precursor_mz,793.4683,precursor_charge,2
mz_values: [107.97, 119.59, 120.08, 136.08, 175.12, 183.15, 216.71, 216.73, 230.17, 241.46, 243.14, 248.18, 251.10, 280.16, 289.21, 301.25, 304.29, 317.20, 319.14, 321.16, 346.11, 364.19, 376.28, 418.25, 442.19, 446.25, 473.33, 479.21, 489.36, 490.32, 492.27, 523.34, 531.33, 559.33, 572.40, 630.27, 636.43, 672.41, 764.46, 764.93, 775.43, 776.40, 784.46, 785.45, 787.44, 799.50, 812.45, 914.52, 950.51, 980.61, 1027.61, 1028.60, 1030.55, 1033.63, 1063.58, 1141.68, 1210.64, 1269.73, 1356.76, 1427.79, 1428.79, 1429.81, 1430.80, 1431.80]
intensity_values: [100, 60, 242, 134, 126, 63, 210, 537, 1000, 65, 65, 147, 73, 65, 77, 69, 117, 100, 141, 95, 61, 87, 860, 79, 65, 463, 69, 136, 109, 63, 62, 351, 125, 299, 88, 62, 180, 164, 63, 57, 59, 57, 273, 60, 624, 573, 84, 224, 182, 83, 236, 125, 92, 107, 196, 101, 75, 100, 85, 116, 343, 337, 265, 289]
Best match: [TMT6plex]-SEILDYLFK[TMT6plex], secure
PTMs: a TMT 6/10/11-plex tag on the N-terminus and a TMT 6/10/11-plex tag on K9
Molecular formula: C70[13C]8H122N12[15N]2O20
Monoisotopic mass: 1584.9169 Da
Precursor error: +3.2 ppm
Share of listed intensity explained: 57%
Backbone bonds with an ion: 8 of 8
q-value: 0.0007
Protein match: Galactocerebrosidase (Galc, G3V6H1)
Precursor neutral mass: 1584.922 Da
Matched peaks:
| m/z | ion |
|---|---|
| 230.17 | whole tag |
| 376.28 | y(1)+ |
| 787.44 | b(5)+ |
| 799.50 | y(4)+ |
| 446.25 | b(2)+ |
| 523.34 | y(2)+ |
| 559.33 | b(3)+ |
| 784.46 | precursor-H2O++ |
| 120.08 | F immonium |
| 1027.61 | y(6)+ |
| 914.52 | y(5)+ |
| 1063.58 | b(7)+ |
| 950.51 | b(6)+ |
| 636.43 | y(3)+ |
| 672.41 | b(4)+ |
| 136.08 | Y immonium |
| 531.33 | a(3)+ |
| 1269.73 | y(8)+ |
| 317.20 | b(1)+ |
| 418.25 | a(2)+ |
| 289.21 | a(1)+ |
| 1210.64 | b(8)+ |
| 243.14 | int(EI) |

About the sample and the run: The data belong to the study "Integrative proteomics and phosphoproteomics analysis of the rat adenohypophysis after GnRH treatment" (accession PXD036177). Organism(s): Rattus norvegicus. Sample conditions: material: adenohypophysis; multiplexed conditions: negative control and GnRH (gonadorelin) treated. The peptides result from digestion with trypsin. MS/MS on Q Exactive HF, fragmentation by HCD.